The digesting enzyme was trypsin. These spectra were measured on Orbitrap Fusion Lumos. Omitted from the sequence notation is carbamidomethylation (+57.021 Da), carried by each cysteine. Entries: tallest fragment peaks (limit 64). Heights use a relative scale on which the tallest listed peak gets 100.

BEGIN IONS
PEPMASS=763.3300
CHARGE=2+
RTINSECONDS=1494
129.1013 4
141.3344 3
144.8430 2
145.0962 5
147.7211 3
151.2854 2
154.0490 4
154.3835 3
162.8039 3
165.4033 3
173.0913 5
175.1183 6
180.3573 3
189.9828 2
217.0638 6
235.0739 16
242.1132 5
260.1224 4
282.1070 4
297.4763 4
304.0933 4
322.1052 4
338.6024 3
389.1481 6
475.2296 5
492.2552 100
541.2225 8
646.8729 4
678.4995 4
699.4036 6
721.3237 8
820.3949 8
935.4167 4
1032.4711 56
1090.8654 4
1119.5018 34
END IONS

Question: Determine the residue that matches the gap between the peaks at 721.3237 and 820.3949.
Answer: The gap equals 99.0712 and corresponds to valine (V), which has a residue mass of 99.0684.

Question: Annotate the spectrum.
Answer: a2 = 145.0962; b2 = 173.0913; y1 = 175.1183; int(SM(ox)-H2O) = 217.0638; int(SM(ox)) = 235.0739; b3-H2O = 242.1132; b3 = 260.1224; int(SM(ox)S-H2O) = 304.0933; int(SM(ox)S) = 322.1052; b4-H2O = 389.1481; y4-NH3 = 475.2296; y4 = 492.2552; int(PDVND) = 541.2225; y6 = 721.3237; y7 = 820.3949; y8 = 935.4167; y9 = 1032.4711; y10 = 1119.5018

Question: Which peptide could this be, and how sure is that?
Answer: TASM(ox)SPDVNDPGYR
ID confidence: 99%

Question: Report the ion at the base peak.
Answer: Peak at m/z 492.2552, assigned y4: the last 4 residues (PGYR), charge 1+.